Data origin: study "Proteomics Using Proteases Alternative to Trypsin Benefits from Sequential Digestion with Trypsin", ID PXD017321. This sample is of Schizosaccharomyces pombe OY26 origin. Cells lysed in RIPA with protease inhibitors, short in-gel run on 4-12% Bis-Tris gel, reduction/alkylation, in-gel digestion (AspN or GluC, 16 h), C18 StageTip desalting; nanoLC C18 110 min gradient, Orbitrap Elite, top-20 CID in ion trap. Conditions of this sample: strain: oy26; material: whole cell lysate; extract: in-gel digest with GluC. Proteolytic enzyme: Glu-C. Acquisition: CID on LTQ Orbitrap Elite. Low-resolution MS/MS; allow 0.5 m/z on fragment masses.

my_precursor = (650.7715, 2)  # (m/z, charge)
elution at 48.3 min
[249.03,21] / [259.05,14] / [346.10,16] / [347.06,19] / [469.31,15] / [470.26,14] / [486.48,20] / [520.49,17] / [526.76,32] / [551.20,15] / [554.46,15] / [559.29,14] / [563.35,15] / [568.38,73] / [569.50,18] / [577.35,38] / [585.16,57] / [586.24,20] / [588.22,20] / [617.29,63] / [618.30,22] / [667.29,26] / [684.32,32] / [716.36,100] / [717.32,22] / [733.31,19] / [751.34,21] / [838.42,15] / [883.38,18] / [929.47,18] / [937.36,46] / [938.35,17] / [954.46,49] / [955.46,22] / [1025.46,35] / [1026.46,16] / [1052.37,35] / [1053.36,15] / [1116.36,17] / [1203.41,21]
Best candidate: PSDC(cam)KYSVDTE, 99%
Modifications: carbamidomethylation on C4; Calculated monoisotopic mass: 1299.5289 Da; Precursor mass error: -0.3 ppm; Backbone bonds with an ion: 8 of 10; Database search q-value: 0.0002; Protein match: Cystathionine beta-lyase (str3, O94350); Species: Schizosaccharomyces pombe; Measured neutral mass: 1299.528 Da; Stretches of unproven order: D3-K5
Ions assigned: 249.03 [y2+], 346.10 [y3-H2O+], 347.06 [y3-NH3+], 469.31 [b8++], 526.76 [b9++], 577.35 [b10++], 588.22 [b5+], 733.31 [b6-H2O+], 751.34 [b6+], 838.42 [b7+], 937.36 [b8+], 938.35 [b8+ M+1], 1052.37 [b9+], 1053.36 [b9+ M+1], 1116.36 [y9+], 1203.41 [y10+]